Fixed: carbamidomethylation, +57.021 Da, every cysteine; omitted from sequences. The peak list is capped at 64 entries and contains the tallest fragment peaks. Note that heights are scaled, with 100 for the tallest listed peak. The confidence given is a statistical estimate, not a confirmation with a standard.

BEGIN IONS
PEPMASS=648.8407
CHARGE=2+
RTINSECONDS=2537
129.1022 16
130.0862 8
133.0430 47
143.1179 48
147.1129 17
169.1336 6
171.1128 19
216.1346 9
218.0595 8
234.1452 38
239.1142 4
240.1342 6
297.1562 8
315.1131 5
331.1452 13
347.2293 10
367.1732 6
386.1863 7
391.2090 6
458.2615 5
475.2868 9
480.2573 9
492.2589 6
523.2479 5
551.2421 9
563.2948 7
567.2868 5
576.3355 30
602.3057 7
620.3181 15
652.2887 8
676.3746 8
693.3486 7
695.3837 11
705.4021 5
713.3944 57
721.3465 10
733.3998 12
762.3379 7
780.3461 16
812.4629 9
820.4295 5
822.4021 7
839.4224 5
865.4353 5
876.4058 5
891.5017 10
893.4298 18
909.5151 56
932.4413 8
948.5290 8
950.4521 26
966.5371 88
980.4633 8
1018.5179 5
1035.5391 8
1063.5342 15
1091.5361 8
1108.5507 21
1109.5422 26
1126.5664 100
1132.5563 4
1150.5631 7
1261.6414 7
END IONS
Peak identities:
147.1129: y(1) +K
234.1452: y(2) +S
347.2293: y(3) +I
475.2868: y(4) +Q
576.3355: y(5) +T
713.3944: y(6) +H
812.4629: y(7) +V
909.5151: y(8) +P
966.5371: y(9) +G
1126.5664: y(10) +C
171.1128: b(2) +GL
331.1452: b(3) +C
721.3465: b(7)
950.4521: b(9) +TQ
1063.5342: b(10) +I
1150.5631: b(11) +S
129.1022: y(1)-H2O
130.0862: y(1)-NH3
216.1346: y(2)-H2O
458.2615: y(4)-NH3
695.3837: y(6)-H2O
891.5017: y(8)-H2O
948.5290: y(9)-H2O
1108.5507: y(10)-H2O
1109.5422: y(10)-NH3
932.4413: b(9)-H2O
1132.5563: b(11)-H2O
143.1179: a(2)
693.3486: a(7)
1035.5391: a(10)
218.0595: int CG
239.1142: int HT
315.1131: int CGP
367.1732: int HTQ
391.2090: int GPVH
480.2573: int HTQI
563.2948: int PVHTQ
676.3746: int PVHTQI
133.0430: immonium C(cam)
ID: GLCGPVHTQISK (high, 99%)
Theoretical neutral mass: 1295.6656 Da
Error: +1.0 ppm
Matched intensity: 80%
Bonds covered: 10 of 11
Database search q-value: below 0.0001
Source protein: ATP synthase subunit gamma (g.2178, A0A1B6EJI0)
Precursor neutral mass: 1295.667 Da

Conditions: Conditions of this sample: organism: Cuerna striata; material: spermatostyles (pooled from several males); extract: SDS-PAGE gel slice, in-gel tryptic digest; fraction: gel slice 4. The protease here was trypsin. The measurements were made on Orbitrap Fusion Lumos.